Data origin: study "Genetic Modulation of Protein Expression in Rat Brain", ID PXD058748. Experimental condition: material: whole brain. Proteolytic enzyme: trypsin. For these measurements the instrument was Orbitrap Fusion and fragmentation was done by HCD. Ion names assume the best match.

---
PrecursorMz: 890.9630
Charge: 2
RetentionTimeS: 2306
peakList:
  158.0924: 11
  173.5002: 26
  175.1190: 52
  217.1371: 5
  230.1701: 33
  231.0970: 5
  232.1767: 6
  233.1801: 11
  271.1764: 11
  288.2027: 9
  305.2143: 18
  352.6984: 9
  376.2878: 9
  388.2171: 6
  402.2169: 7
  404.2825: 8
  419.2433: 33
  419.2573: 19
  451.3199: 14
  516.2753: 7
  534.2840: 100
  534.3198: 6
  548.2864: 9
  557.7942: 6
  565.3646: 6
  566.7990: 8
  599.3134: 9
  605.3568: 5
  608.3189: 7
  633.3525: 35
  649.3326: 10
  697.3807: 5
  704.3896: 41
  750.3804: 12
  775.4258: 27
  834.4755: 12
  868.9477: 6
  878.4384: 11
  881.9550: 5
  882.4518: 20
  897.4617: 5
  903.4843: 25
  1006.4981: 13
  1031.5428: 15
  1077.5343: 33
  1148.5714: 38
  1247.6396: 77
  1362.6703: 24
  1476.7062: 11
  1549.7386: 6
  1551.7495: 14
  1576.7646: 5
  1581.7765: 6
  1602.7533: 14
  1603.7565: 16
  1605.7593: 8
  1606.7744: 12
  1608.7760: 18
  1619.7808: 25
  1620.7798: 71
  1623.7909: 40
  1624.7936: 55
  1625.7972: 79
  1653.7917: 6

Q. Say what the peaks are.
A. 175.1190 is y1; 288.2027 is y2; 419.2433 is y3; 548.2864 is y4; 649.3326 is y5; 750.3804 is y6; 878.4384 is y7; 1006.4981 is y8; 1077.5343 is y9; 1148.5714 is y10; 1247.6396 is y11; 419.2573 is b1; 534.2840 is b2; 633.3525 is b3; 704.3896 is b4; 775.4258 is b5; 903.4843 is b6; 1031.5428 is b7; 1362.6703 is b10; 158.0924 is y1-NH3; 271.1764 is y2-NH3; 402.2169 is y3-NH3; 516.2753 is b2-H2O; 1476.7062 is b11-NH3; 605.3568 is a3; 881.9550 is prec-H2O 2+; 882.4518 is prec-NH3 2+; 231.0970 is internal TE; 305.2143 is intact tag

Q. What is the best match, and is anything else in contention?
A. [+304.2071]-NDVAAQQTTEMLR
P(correct): 99%
Other contenders: -

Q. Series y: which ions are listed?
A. y1, y2, y3, y4, y5, y6, y7, y8, y9, y10 and y11.

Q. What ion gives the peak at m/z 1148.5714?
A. That peak, m/z 1148.5714, is y10: the last 10 residues (AAQQTTEMLR), charge 1+.

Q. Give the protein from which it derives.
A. RanBP-type and C3HC4-type zinc finger-containing protein 1 (Rbck1, Q62921), residues 422 to 434.

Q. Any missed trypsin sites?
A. No missed cleavages.